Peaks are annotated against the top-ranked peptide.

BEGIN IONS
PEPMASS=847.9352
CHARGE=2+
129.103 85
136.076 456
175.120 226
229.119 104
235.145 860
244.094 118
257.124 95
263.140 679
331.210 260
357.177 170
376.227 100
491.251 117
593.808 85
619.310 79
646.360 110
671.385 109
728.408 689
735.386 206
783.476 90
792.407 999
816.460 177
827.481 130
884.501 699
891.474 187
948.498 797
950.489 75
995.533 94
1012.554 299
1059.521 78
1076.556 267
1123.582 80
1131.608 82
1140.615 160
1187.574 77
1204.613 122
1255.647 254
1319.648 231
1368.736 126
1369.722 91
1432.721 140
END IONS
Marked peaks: {"immonium Y": 136.076, "y1": 175.120, "internal-LD": 229.119, "a2": 235.145, "internal-DQ": 244.094, "internal-QQ": 257.124, "b2": 263.140, "y3": 331.210, "internal-LDQ": 357.177, "b3": 376.227, "b4": 491.251, "y12-H2O++": 593.808, "b5": 619.310, "y7-CH4SO": 671.385, "y8-CH4SO": 728.408, "y7": 735.386, "y8": 792.407, "y9-CH4SO": 827.481, "y10-CH4SO": 884.501, "y9": 891.474, "y10": 948.498, "y11-CH4SO": 1012.554, "y11-NH3": 1059.521, "y11": 1076.556, "y12-CH4SO": 1140.615, "b12-CH4SO": 1187.574, "y12": 1204.613, "y13-CH4SO": 1255.647, "y13": 1319.648, "y14-CH4SO": 1368.736, "y14": 1432.721}
Ranked matches:
#1 YVLDQQGVGGSM(ox)IGVR (almost certain)
Modifications: oxidation on M12
Chemical formula: C72H119N21O24S
Calculated monoisotopic mass: 1693.8458 Da
Precursor error: +6.0 ppm
Bond coverage: 10 of 15
Order not fixed by the main ion series: Y1-V2, G10-I13, G14-V15

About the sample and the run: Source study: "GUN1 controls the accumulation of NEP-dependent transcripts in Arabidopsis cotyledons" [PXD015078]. Species: Arabidopsis thaliana. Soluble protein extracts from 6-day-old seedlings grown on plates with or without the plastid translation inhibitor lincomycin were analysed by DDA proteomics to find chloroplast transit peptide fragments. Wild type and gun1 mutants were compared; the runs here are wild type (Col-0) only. Conditions of this sample: strain: Col-0; genotype: wild type; material: seedlings (cotyledons); treatment: none (no lincomycin); time: 6 days after sowing; extract: soluble protein fraction. Proteins were digested with trypsin. Measurements were performed with Q Exactive as the instrument.